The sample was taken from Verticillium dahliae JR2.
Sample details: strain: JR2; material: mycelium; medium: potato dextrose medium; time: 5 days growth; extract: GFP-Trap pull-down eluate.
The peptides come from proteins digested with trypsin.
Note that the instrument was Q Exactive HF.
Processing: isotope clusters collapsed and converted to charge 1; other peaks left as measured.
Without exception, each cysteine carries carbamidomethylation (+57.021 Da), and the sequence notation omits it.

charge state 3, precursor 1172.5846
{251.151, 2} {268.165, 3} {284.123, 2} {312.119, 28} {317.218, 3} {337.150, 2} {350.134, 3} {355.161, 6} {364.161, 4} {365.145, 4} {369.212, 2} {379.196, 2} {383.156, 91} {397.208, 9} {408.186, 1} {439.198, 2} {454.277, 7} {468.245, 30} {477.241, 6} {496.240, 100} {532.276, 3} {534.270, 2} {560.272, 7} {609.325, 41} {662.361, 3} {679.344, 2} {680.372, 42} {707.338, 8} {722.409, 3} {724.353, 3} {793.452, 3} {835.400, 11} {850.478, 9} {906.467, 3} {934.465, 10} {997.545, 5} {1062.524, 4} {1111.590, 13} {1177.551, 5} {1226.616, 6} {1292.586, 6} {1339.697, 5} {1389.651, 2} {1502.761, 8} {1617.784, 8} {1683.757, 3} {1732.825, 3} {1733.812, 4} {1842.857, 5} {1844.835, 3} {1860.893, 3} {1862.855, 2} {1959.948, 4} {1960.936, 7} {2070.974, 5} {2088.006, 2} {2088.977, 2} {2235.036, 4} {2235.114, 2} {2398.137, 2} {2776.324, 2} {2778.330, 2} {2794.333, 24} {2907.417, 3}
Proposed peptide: [-17.0265]-QAEAILIPLGEYFQVQDDYLDNFGLPEHIGK
Confidence in the match: 0.99
Share of listed intensity explained: 86%
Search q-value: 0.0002
Residues the ladder does not order: Q1-E3, P8-E11, Y12-F13, V15-Q16, P26-E27, I29-K31
Fragment annotation:
| m/z | ion |
|---|---|
| 251.15 | internal HI |
| 268.17 | internal PLG |
| 284.12 | a3 |
| 312.12 | b3 |
| 317.22 | y3 |
| 350.13 | internal GEY |
| 355.16 | a4 |
| 364.16 | internal PEH |
| 365.15 | b4-H2O |
| 383.16 | b4 |
| 397.21 | internal PLGE |
| 439.20 | internal YFQ |
| 454.28 | y4 |
| 468.25 | a5 |
| 496.24 | b5 |
| 534.27 | internal PEHIG |
| 560.27 | internal PLGEY |
| 609.33 | b6 |
| 662.36 | y6-H2O |
| 680.37 | y6 |
| 707.34 | internal PLGEYF |
| 722.41 | b7 |
| 793.45 | y7 |
| 850.48 | y8 |
| 997.55 | y9 |
| 1111.59 | y10 |
| 1226.62 | y11 |
| 1339.70 | y12 |
| 1502.76 | y13 |
| 1617.78 | y14 |
| 1732.83 | y15 |
| 1842.86 | y16-H2O |
| 1959.95 | y17 |
| 1960.94 | y17+i |
| 2070.97 | y18-NH3 |
| 2088.01 | y18 |
| 2398.14 | y20 |
| 2776.32 | y24-H2O |
| 2794.33 | y24 |
| 2907.42 | y25 |